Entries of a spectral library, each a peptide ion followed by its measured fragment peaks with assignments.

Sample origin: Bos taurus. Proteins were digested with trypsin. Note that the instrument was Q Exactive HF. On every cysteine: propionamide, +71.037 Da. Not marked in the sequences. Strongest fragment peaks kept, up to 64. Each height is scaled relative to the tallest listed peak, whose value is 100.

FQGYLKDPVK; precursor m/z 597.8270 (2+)
- 84.045 10 (imm Q-NH3)
- 84.081 40 (imm K-NH3)
- 86.097 100 (imm L/I)
- 101.071 6 (imm Q)
- 102.055 6
- 110.071 14
- 120.072 7
- 120.081 95 (imm F)
- 129.102 54 (y1-H2O)
- 130.086 47 (y1-NH3)
- 136.076 15 (imm Y)
- 147.113 74 (y1)
- 165.102 52
- 169.133 8 (internal PV-CO)
- 175.119 7
- 187.144 15
- 197.128 15 (internal PV)
- 199.180 8
- 201.124 7
- 203.102 7
- 212.103 6
- 212.965 12
- 218.150 8
- 221.093 5 (internal GY)
- 229.117 17
- 231.097 6
- 242.081 7
- 244.165 5
- 246.155 5
- 246.181 5 (y2)
- 259.108 15 (b2-NH3)
- 276.133 36 (b2)
- 331.235 5
- 333.155 16 (b3)
- 337.201 5
- 342.202 26
- 343.235 69 (y3)
- 370.686 7
- 394.715 25
- 440.249 6 (y4-H2O)
- 458.260 13 (y4)
- 468.222 8
- 515.289 11 (y9-H2O(2+))
- 525.225 5
- 529.273 5
- 577.293 17
- 580.312 15
- 586.351 12 (y5)
- 591.565 9
- 591.901 8
- 642.309 6
- 699.434 12 (y6)
- 721.723 19
- 731.232 11
- 732.380 6
- 740.368 67
- 769.769 6
- 823.298 7
- 834.406 6 (b7-H2O)
- 852.421 16 (b7)
- 853.435 12
- 862.499 8 (y7)
- 864.387 5
- 919.523 50 (y8)
Reliability: high